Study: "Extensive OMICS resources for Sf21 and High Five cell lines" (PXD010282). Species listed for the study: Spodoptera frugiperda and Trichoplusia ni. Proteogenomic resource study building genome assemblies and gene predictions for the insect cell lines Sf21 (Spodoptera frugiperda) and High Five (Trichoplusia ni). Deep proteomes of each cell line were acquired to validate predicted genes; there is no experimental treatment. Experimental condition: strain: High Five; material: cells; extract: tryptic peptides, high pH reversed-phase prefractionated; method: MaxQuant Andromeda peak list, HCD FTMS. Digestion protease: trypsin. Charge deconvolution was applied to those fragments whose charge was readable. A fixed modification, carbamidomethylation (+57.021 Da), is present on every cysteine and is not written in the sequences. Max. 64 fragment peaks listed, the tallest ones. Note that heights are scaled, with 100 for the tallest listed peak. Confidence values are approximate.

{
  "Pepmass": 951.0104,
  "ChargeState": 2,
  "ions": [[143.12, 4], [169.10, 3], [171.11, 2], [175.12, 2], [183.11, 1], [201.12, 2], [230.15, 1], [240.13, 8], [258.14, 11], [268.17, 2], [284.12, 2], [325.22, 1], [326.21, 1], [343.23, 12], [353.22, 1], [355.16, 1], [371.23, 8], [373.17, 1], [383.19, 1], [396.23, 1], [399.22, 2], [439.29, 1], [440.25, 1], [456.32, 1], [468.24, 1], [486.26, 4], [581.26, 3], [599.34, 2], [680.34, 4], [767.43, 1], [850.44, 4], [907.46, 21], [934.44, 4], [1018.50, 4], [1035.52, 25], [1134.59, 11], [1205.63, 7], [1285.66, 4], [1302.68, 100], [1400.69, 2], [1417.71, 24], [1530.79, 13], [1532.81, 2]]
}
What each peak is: 143.12: int(GI-CO) | 169.10: int(PA) | 171.11: int(GI) | 175.12: y(1) | 183.11: b(2)-H2O | 201.12: b(2) | 230.15: a(3) | 240.13: b(3)-H2O | 258.14: b(3) | 268.17: int(PAV) | 284.12: int(DPA) | 343.23: a(4) | 353.22: b(4)-H2O | 371.23: b(4) | 383.19: int(DPAV) | 396.23: int(PAVQ) | 399.22: int(GILD) | 599.34: b(6) | 680.34: y(5) | 767.43: b(8) | 850.44: y(7) | 907.46: y(8) | 1018.50: y(9)-NH3 | 1035.52: y(9) | 1134.59: y(10) | 1205.63: y(11) | 1285.66: y(12)-NH3 | 1302.68: y(12) | 1400.69: y(13)-NH3 | 1417.71: y(13) | 1530.79: y(14)
Top hit: LSGILDPAVQGGIVNYER (99%)
Modifications: none
Chemical formula: C84H137N23O27
Error: +0.4 ppm
Source protein: Dedicator of cytokinesis protein 1 isoform X1 (LOC113495489, A0A7E5VP45)
Organism: Trichoplusia ni
Order not shown by the fragments: L1-S2, G12-I13, V14-E17